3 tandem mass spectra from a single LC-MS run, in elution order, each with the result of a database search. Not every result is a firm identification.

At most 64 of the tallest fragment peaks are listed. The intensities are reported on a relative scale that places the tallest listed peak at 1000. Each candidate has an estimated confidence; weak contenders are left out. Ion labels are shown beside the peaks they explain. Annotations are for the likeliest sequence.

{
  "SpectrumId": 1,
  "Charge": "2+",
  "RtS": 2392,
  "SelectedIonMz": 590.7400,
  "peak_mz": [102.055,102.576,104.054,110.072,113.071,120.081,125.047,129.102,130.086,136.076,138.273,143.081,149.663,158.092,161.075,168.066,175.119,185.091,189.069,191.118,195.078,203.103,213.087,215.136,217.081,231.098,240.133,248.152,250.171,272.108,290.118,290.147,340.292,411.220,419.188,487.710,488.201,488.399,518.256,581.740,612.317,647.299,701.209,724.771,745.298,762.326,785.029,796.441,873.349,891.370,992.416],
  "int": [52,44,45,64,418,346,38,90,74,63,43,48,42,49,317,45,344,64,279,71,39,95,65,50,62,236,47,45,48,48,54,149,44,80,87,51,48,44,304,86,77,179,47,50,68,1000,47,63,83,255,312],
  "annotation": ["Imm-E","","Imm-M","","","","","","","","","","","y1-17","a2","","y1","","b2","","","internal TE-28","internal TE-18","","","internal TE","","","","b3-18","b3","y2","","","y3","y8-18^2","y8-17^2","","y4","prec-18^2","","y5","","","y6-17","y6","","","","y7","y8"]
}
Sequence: GMTEN[Deamidated]EVEDR (99%)
Calculated mass: 1179.4714 Da; Protein: Cullin-2 (CUL2, Q13617); Neutral mass: 1179.465 Da; Order taken from the database: G1-M2

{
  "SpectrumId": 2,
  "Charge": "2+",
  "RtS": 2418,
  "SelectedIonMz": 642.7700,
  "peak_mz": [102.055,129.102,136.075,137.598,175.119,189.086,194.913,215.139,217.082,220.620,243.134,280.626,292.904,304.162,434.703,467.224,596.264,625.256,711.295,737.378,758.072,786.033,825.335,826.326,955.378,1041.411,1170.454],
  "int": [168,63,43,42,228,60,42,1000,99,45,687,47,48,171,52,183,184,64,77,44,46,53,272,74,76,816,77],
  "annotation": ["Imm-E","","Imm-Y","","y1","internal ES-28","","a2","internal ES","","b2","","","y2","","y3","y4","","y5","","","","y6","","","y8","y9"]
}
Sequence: LESENDEYER as its M+1 isotope (90%)
Calculated mass: 1282.5313 Da; Protein: Pre-mRNA-processing factor 6 (PRPF6, O94906); Neutral mass: 1283.525 Da (M+1 peak); Order taken from the database: S3-E4

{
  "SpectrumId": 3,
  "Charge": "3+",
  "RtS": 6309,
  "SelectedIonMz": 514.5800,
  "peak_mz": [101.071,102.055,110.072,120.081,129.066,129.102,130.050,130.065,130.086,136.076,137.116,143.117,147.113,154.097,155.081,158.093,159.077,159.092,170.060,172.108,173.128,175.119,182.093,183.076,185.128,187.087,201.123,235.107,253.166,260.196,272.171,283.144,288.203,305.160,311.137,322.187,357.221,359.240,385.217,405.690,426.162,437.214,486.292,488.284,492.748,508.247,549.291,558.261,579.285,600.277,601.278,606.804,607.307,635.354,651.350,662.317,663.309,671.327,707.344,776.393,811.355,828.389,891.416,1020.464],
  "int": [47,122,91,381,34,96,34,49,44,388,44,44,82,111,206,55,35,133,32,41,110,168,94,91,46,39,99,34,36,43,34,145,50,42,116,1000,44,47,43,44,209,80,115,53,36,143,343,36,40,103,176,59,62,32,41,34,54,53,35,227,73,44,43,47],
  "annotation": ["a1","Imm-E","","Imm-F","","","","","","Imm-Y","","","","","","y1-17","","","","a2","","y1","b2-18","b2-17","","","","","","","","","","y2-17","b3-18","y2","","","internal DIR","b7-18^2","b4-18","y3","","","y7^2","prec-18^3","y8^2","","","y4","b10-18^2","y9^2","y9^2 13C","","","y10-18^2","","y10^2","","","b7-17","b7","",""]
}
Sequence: QAEDIRDIYDFR as its M+1 isotope (80%); alternatively Q[Deamidated]AEDIRDIYDFR (10%)
The 1 Da shift has two readings: isotope or deamidation.
Protein: Calcium/calmodulin-dependent protein kinase type 1 (CAMK1, Q14012); Neutral mass: 1540.718 Da (M+1 peak)

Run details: Sample species: Homo sapiens. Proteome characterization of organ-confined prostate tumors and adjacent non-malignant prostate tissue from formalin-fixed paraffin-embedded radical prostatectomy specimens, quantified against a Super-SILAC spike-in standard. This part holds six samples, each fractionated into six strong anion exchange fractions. Sample details: material: prostate tissue, FFPE radical prostatectomy; method: Super-SILAC spike-in standard, Q Exactive; extract: whole cell protein extract, FASP digest, SAX fractionation. The protease used was trypsin. Peptides were fragmented with HCD.